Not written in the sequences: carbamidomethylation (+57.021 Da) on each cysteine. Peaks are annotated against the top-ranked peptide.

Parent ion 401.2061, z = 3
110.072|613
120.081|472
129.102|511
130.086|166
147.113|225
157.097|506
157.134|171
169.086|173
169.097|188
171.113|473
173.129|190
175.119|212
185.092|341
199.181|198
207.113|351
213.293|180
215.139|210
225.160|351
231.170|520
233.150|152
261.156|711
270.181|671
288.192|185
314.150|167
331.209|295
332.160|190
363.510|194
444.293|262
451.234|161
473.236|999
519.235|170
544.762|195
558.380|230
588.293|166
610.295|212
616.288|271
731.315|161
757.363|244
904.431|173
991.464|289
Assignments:
ion	m/z
y1	147.113
y2	261.156
y4	473.236
y5	610.295
y6	757.363
y7	904.431
y8	991.464
y9^2	544.762
y9^3	363.510
y1-H2O	129.102
y1-NH3	130.086
a3	270.181
int(PS-CO)	157.097
int(PS)	185.092
int(PSF-H2O)	314.150
int(PSF)	332.160
int(SFFH)	519.235
int(PSFFH)	616.288
imm(H)	110.072
imm(F)	120.081
Rank 1: IPSFFHPDNK
Reliability: high
Molecular formula: C57H80N14O15; Monoisotopic mass: 1200.5928 Da; Mass error: +3.1 ppm; Explained intensity: 60%; Bond coverage: 8 of 9; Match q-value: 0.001; Order not fixed by the main ion series: P7-D8

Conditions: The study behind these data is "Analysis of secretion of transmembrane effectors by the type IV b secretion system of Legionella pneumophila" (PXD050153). Taxonomy: Legionella pneumophila. For digestion, trypsin was used. Instrument: Q Exactive, HCD.